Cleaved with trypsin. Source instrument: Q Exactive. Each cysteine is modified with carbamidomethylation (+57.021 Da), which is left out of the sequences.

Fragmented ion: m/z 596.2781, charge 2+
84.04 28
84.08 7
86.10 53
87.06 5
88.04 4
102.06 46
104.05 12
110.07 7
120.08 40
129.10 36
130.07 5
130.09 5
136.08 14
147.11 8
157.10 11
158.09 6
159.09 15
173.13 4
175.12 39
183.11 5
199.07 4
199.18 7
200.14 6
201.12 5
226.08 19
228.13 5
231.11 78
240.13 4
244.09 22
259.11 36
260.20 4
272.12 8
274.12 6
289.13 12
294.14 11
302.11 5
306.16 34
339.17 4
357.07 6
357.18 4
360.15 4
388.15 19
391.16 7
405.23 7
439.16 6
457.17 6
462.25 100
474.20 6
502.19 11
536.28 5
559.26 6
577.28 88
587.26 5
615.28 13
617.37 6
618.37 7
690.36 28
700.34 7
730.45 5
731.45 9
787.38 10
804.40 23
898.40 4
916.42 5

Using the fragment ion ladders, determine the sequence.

Precursor: m/z 596.2781; charge: 2+; neutral mass: 1190.542 Da.

With water plus a proton (19.018) as the starting point, the y ladder from the C-terminus reads:
y1 175.12: +156.10 = R
y2 306.16: +131.04 = M
y3 405.23: +99.07 = V
y4 462.25: +57.02 = G
y5 577.28: +115.03 = D
y6 690.36: +113.08 = L/I
y7 804.40: +114.04 = N
The last y ion falls 387.15 short of MH+, which corresponds to a gap of unknown composition

We read the b series from the N-terminus, starting from a proton (1.007):
b2 259.11: +258.10 = a mass that would fit E + E
b3 388.15: +129.04 = E
b4 502.19: +114.04 = N
b5 615.28: +113.09 = L/I

From these steps alone: <258.10>ENLDGVMR. L stands for leucine or isoleucine, which have the same mass.

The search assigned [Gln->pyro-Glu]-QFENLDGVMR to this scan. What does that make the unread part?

258.10 = [Gln->pyro-Glu]-QF (calculated 258.100)
The peptide's calculated mass is 1190.539 Da.

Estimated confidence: 99%
Peaks accounted for: 462.25 (y4); 577.28 (y5); 231.11 (a2); 86.10 (imm L/I); 102.06 (imm E); 120.08 (imm F); 175.12 (y1); 259.11 (b2); 129.10 (GV-CO internal); 306.16 (y2); 84.04 (a1); 690.36 (y6); 804.40 (y7); 244.09 (EN internal); 226.08 (EN-H2O internal); 388.15 (b3); 615.28 (b5); 104.05 (imm M); 289.13 (y2-NH3); 502.19 (b4); 157.10 (GV internal); 787.38 (y7-NH3); 272.12 (DGV internal); 405.23 (y3); 391.16 (FEN internal); 559.26 (y5-H2O); 474.20 (a4); 200.14 (NL-CO internal); 158.09 (y1-NH3); 87.06 (imm N); 228.13 (NL internal); 916.42 (y8-NH3); 88.04 (imm D); 360.15 (a3); 357.18 (ENL internal); 339.17 (ENL-H2O internal)